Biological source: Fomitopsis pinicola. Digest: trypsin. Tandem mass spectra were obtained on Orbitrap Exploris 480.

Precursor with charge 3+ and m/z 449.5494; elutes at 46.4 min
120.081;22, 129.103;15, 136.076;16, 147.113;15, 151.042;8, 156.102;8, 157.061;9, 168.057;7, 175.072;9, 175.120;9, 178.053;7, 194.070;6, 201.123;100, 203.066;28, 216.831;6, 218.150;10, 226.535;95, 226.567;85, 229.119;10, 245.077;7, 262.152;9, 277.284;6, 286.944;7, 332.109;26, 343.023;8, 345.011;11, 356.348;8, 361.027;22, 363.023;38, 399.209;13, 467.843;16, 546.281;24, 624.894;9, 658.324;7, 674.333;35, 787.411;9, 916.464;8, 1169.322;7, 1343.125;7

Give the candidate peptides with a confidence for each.
DISDEIQFHSR (prob. 0.99)

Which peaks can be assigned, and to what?
120.081 immonium F, 175.120 y1, 201.123 a2, 229.119 b2, 262.152 y2, 332.109 int. SDE, 399.209 y3, 546.281 y4, 674.333 y5, 787.411 y6, 916.464 y7

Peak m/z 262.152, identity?
The m/z 262.152 peak is y2, meaning the last 2 residues (SR), charge 1+.

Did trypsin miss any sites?
Missed sites: 0.

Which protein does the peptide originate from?
Cytochrome P450 (FOMPIDRAFT_1026044, S8DN50, Fomitopsis schrenkii), residues 258 to 268; the same sequence is also encoded elsewhere (other genes: 2).

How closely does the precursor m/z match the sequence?
Since the calculated m/z is 449.5494, the error works out to +0.1 ppm.